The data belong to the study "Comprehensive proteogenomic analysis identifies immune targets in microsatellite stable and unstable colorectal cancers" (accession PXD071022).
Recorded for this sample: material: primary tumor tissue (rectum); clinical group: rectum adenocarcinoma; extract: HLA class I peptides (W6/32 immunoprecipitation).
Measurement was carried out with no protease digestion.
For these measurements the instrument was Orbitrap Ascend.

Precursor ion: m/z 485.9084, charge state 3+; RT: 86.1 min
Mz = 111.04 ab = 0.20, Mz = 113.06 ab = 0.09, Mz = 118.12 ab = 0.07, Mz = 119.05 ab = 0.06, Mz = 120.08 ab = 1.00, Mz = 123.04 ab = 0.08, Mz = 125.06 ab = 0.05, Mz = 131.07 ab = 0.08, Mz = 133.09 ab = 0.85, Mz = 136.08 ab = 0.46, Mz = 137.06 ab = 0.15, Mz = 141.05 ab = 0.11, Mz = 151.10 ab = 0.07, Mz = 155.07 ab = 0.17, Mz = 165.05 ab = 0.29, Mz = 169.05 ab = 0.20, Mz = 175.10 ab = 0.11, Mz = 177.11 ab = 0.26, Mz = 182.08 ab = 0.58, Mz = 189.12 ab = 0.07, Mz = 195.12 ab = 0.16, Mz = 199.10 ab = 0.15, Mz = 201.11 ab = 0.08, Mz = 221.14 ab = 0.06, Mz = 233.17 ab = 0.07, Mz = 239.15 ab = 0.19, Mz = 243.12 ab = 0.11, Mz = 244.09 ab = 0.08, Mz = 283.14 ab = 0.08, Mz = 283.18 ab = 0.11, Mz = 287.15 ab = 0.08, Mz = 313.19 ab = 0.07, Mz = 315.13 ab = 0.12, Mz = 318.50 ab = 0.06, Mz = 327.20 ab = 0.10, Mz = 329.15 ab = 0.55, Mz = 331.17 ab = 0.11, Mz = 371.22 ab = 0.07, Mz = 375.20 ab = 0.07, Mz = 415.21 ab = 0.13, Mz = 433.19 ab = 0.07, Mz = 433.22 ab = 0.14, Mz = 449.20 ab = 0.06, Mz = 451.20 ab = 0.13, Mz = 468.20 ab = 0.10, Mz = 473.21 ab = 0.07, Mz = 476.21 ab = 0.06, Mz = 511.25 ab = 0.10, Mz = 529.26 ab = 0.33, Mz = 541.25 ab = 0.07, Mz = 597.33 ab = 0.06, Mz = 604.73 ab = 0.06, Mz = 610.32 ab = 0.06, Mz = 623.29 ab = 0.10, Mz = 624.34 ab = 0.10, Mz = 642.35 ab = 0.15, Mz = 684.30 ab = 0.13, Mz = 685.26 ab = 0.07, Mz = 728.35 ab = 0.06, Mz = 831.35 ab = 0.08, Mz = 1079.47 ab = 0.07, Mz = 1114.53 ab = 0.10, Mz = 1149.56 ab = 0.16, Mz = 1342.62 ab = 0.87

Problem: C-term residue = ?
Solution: F, that is, phenylalanine.

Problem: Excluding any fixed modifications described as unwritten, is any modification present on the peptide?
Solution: No, there is none to report.

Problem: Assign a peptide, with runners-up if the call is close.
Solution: IPMEEKRGWYF - 99%

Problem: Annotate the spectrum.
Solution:
imm. F 120.08
y10 1342.62
y2 329.15
imm. Y 136.08
y9++ 623.29
y8 1114.53
p++ 728.35